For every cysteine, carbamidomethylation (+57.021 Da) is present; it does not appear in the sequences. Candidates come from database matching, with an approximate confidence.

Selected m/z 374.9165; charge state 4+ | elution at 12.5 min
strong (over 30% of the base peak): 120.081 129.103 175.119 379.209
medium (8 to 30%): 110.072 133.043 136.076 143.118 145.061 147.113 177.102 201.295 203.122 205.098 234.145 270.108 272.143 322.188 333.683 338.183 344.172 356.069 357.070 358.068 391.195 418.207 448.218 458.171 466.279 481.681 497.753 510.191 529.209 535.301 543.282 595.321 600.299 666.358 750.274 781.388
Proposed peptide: SGCGHHNPDGVGFR
Confidence in the match: 99%
Monoisotopic mass: 1495.6375 Da
Mass error: -0.4 ppm
Bond coverage: 7 of 13
Residues whose order the peaks leave open: S1-G2, C3-N7, P8-D9
Annotated peaks: imm H = 110.072, imm F = 120.081, imm C(cam) = 133.043, b2 = 145.061, y1 = 175.119, int. GF-CO = 177.102, int. GF = 205.098, int. PDG = 270.108, y2 = 322.188, y3 = 379.209, b9^2+ = 481.681, b10^2+ = 510.191, y5 = 535.301, b7 = 750.274
Another precursor seems to contribute: MVNDAEKYR (3+, m/z 375.85): y2 = 338.183, y3 = 466.279, y4 = 595.321, y5 = 666.358, y6 = 781.388

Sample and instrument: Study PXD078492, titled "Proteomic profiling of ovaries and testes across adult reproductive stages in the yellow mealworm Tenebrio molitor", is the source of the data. Species of origin: Tenebrio molitor. Sample details: material: ovary; time: 1 days post-eclosion. Digest: trypsin. Fragmentation: HCD; instrument: Q Exactive HF.